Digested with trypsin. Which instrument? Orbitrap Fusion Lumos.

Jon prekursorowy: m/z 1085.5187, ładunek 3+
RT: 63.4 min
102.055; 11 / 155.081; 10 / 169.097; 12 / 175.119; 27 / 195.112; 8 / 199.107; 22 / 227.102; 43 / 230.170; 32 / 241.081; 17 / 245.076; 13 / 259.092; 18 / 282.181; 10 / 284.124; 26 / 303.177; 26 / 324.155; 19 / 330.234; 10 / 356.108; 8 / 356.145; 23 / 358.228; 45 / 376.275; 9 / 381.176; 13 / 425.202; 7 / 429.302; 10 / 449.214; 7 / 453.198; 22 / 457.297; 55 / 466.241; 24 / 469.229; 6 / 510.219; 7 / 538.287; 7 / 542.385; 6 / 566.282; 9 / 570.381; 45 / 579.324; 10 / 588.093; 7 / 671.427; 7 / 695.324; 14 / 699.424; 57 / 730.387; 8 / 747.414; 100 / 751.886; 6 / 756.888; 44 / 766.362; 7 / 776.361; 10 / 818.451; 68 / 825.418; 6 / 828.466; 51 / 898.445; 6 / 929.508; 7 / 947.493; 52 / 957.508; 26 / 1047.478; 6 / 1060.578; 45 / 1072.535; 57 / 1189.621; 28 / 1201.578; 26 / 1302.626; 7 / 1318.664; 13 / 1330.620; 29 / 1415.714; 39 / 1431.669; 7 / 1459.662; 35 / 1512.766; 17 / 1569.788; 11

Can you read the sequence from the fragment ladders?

A neutral mass of 3253.534 Da follows from the precursor at m/z 1085.5187 with charge 3+.

For the y series, read from the C-terminus and start from water plus a proton (19.018):
y1 175.119: +156.101 = R
y? 303.177: +128.058 = a gap consistent with Q, or A + G
y? 466.241: +163.064 = Y
y? 579.324: +113.083 = L/I
y? 747.414: +168.090 = a gap consistent with A + P
y? 818.451: +71.037 = A
y? 947.493: +129.042 = E
y? 1060.578: +113.085 = L/I
y? 1189.621: +129.043 = E
y? 1318.664: +129.043 = E
y? 1415.714: +97.050 = P
y? 1512.766: +97.052 = P
y? 1569.788: +57.022 = G
From: last y ion; to: whole peptide (MH+); difference: 1684.75 = a gap of unknown composition

b ladder as read from the N-terminus, with a proton (1.007) as the base:
b1 358.228: +357.221 = Q with the terminal +229.16
b2 457.297: +99.069 = V
b3 570.381: +113.084 = L/I
b4 699.424: +129.043 = E
b5 828.466: +129.042 = E
b6 957.508: +129.042 = E
b7 1072.535: +115.027 = D
b8 1201.578: +129.043 = E
b9 1330.620: +129.042 = E
b10 1459.662: +129.042 = E

Given the precursor mass, the b ion at 1459.662 and the y ion at 1569.788 break bonds that are 226.10 apart: a gap consistent with E + P

Together the steps give [+229.1629]-QVLEEEDEEE[226.10 Da]GPPEELEA[168.090 Da]LY[128.058 Da]R, with each open stretch written as its mass. L is written for L/I.

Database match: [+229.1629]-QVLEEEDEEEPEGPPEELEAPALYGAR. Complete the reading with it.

Gap 226.10 -> PE (226.095)
Gap 168.090 -> PA (168.090)
Gap 128.058 -> GA (128.059)
Calculated mass 3253.535 Da; observed 3253.534 Da.

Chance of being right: 99%
Fragment assignments: 102.055: E immonium | 155.081: internal GP | 169.097: internal AP | 175.119: y1 | 195.112: internal PP | 199.107: internal EP-CO | 227.102: internal EP | 230.170: cleaved tag | 241.081: internal EE-H2O | 245.076: internal ED | 259.092: internal EE | 282.181: internal PAL | 284.124: internal PEG | 303.177: y3 | 324.155: internal PPE | 330.234: a1 | 356.145: internal EEP | 358.228: b1 | 381.176: internal PEGP | 429.302: a2 | 449.214: y4-NH3 | 453.198: internal PPEE | 457.297: b2 | 466.241: y4 | 469.229: internal PEEL | 542.385: a3 | 566.282: internal PPEEL | 570.381: b3 | 579.324: y5 | 671.427: a4 | 695.324: internal PPEELE | 699.424: b4 | 730.387: y7-NH3 | 747.414: y7 | 756.888: y14^2 | 818.451: y8 | 828.466: b5 | 898.445: y17^2 | 929.508: a6 | 947.493: y9 | 957.508: b6 | 1060.578: y10 | 1072.535: b7 | 1189.621: y11 | 1201.578: b8 | 1302.626: a9 | 1318.664: y12 | 1330.620: b9 | 1415.714: y13 | 1431.669: a10 | 1459.662: b10 | 1512.766: y14 | 1569.788: y15